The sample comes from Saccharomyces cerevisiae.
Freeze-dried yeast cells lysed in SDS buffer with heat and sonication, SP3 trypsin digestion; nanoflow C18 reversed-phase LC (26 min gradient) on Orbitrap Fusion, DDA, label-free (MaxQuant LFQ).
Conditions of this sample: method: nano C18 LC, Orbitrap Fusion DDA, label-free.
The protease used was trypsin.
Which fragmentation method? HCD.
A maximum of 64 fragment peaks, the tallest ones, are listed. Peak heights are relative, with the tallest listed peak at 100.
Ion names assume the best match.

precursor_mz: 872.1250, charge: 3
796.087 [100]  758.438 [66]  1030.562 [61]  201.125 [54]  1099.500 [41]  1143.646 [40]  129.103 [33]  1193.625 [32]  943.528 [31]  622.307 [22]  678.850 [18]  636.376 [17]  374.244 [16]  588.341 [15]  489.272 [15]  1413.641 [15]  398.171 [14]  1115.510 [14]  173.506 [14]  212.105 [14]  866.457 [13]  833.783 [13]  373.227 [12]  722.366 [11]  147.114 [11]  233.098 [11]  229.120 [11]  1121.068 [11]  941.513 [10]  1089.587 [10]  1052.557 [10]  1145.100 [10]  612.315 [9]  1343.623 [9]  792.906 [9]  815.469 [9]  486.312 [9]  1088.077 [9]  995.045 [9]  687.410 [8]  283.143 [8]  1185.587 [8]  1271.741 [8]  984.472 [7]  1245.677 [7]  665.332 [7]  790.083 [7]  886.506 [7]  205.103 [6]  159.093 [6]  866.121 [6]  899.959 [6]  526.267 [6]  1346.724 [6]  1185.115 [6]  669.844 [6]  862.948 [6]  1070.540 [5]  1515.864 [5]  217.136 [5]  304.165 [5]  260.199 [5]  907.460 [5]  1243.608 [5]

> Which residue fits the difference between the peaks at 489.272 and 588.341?
They sit 99.069 apart, and that matches valine (V) (residue mass 99.068).

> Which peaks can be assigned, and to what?
* 147.114 = y(1) +K
* 260.199 = y(2) +L
* 374.244 = y(3) +N
* 489.272 = y(4) +D
* 588.341 = y(5) +V
* 687.410 = y(6) +V
* 815.469 = y(7) +Q
* 886.506 = y(8) +A
* 943.528 = y(9) +G
* 1030.562 = y(10) +S
* 1143.646 = y(11) +L
* 1271.741 = y(12) +K
* 636.376 = y(12)++
* 1515.864 = y(14) +PF
* 758.438 = y(14)++
* 995.045 = y(18)++
* 1052.557 = y(19)++ +D
* 1088.077 = y(20)++ +A
* 1145.100 = y(21)++ +N
* 1193.625 = y(22)++ +P
* 796.087 = y(22)+++
* 833.783 = y(23)+++ +L
* 229.120 = b(2) +DL
* 984.472 = b(9)
* 1099.500 = b(10) +D
* 1343.623 = b(12) +PF
* 792.906 = b(14)++ +KL
* 1121.068 = b(21)++
* 129.103 = y(1)-H2O
* 1185.115 = y(22)-NH3++
* 201.125 = a(2)
* 866.121 = precursor-H2O+++
* 866.457 = precursor-NH3+++
* 212.105 = internal-PN
* 283.143 = internal-PNA
* 373.227 = internal-PFK
* 398.171 = internal-PNAD
* 486.312 = internal-PFKL
* 526.267 = internal-PNADK

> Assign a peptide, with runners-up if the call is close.
DLPNADKETDPFKLSGAQVVDNLK
Estimated confidence: 99%
Other possibilities: none in contention